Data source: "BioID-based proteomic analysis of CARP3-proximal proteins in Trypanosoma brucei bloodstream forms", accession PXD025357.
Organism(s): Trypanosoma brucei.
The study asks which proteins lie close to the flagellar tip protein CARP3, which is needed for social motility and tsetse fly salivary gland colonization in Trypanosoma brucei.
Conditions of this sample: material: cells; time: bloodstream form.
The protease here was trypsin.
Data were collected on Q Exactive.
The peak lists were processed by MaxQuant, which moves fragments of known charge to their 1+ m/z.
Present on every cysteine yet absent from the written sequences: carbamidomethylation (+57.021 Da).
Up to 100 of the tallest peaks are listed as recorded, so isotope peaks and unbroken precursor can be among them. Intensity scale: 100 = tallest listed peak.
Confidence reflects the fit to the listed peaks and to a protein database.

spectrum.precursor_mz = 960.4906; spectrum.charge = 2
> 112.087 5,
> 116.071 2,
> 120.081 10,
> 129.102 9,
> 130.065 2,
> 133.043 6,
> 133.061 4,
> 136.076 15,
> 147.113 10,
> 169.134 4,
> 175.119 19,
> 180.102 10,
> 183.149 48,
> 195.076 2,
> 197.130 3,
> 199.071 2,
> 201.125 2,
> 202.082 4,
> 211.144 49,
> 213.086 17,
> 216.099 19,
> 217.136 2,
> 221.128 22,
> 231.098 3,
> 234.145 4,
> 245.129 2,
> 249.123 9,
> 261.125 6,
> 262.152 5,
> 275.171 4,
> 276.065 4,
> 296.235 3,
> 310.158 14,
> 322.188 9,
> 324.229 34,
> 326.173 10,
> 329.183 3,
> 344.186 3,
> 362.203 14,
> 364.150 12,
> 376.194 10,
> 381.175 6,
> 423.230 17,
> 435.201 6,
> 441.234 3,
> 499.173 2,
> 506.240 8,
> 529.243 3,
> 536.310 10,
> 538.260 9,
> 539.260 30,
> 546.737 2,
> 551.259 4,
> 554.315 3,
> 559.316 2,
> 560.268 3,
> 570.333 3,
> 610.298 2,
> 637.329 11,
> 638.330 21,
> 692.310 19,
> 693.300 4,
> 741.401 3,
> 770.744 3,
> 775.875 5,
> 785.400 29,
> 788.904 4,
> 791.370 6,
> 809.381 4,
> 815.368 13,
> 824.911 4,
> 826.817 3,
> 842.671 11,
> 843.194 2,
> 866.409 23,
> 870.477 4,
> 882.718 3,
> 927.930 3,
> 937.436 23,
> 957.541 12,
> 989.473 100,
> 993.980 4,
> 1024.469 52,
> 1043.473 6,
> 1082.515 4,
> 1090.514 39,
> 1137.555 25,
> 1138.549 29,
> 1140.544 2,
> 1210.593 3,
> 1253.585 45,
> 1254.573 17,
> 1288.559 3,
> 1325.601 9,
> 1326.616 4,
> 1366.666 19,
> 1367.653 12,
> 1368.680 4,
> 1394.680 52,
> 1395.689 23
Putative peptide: ETLPIIYTPTVGEACQK (0.99)
Molecular formula: C85H138N20O28S
Cleavages seen: 13 of 16
Species: Trypanosoma brucei
Measured neutral mass: 1918.967 Da
Residues whose order the peaks leave open: E1-T2, P9-T10, G12-E13
Peaks accounted for: 129.10 = y1-H2O, 133.04 = imm C(cam), 136.08 = imm Y, 147.11 = y1, 213.09 = b2-H2O, 231.10 = b2, 275.17 = y2, 324.23 = internal-LPI, 326.17 = b3-H2O, 344.19 = b3, 435.20 = y3, 441.23 = b4, 506.24 = y4, 536.31 = b5-H2O, 554.32 = b5, 692.31 = y6, 788.90 = y14^2, 791.37 = y7, 989.47 = y9, 1090.51 = y10, 1253.59 = y11, 1366.67 = y12